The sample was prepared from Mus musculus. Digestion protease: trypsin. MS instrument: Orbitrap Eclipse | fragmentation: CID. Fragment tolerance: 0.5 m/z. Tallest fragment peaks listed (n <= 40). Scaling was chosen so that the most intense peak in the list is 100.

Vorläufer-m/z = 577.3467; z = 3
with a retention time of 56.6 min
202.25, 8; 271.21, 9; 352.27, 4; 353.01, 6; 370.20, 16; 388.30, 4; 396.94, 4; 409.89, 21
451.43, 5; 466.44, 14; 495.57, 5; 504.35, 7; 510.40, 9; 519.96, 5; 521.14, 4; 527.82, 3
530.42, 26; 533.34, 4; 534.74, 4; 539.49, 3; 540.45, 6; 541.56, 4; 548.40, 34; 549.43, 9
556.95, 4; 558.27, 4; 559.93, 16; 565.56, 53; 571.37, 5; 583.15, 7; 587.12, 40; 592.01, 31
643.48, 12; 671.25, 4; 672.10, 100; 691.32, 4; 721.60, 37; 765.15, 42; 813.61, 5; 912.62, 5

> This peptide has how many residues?
Peptide length = 13 residues.

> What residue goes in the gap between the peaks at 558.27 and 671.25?
The separation is 112.98, consistent with leucine or isoleucine (L/I) at residue mass 113.08.

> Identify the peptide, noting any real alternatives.
NSSVGLIQLNRPK(+304.21)
Certainty: 0.99

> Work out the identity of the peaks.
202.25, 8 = b2; 271.21, 9 = unknown; 352.27, 4 = unknown; 353.01, 6 = unknown; 370.20, 16 = b4-H2O; 388.30, 4 = b4; 396.94, 4 = unknown; 409.89, 21 = y4^2+
451.43, 5 = y1; 466.44, 14 = y5^2+; 495.57, 5 = unknown; 504.35, 7 = unknown; 510.40, 9 = y11^3+; 519.96, 5 = unknown; 521.14, 4 = unknown; 527.82, 3 = unknown
530.42, 26 = y6^2+ or y2-H2O; 533.34, 4 = unknown; 534.74, 4 = unknown; 539.49, 3 = unknown; 540.45, 6 = unknown; 541.56, 4 = unknown; 548.40, 34 = y2; 549.43, 9 = y2 13C
556.95, 4 = unknown; 558.27, 4 = b6; 559.93, 16 = unknown; 565.56, 53 = unknown; 571.37, 5 = unknown; 583.15, 7 = unknown; 587.12, 40 = y7^2+; 592.01, 31 = b11^2+
643.48, 12 = y8^2+; 671.25, 4 = b7; 672.10, 100 = y9^2+; 691.32, 4 = unknown; 721.60, 37 = y10^2+; 765.15, 42 = y11^2+; 813.61, 5 = unknown; 912.62, 5 = b9

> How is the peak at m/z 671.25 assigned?
At m/z 671.25 the ion is b7, which denotes the first 7 residues (NSSVGLI), charge 1+.